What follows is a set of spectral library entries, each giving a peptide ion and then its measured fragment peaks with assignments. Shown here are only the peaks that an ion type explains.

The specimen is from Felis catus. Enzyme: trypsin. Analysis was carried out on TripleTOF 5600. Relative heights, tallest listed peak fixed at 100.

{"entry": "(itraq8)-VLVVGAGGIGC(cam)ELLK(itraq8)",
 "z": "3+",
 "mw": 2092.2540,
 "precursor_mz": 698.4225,
 "peak_list": [[133.04, 5, "immonium C(cam)"], [218.06, 12, "internal GC(cam)"], [243.11, 8, "internal GAGG"], [290.08, 8, "internal C(cam)E"], [305.21, 16, "tag ion"], [347.11, 10, "internal GC(cam)E"], [376.29, 9, "a1"], [404.28, 55, "b1"], [451.31, 70, "y1"], [460.19, 7, "internal IGC(cam)E"], [489.37, 8, "a2"], [517.37, 74, "b2"], [564.40, 67, "y2"], [588.44, 8, "a3"], [616.43, 100, "b3"], [677.50, 16, "y3"], [715.50, 6, "b4"], [772.52, 29, "b5"], [806.53, 7, "y4"], [843.57, 8, "b6"], [957.60, 89, "b8"], [966.56, 6, "y5"], [1023.57, 18, "y6"], [1127.72, 7, "b10"]]}
ID confidence: 99%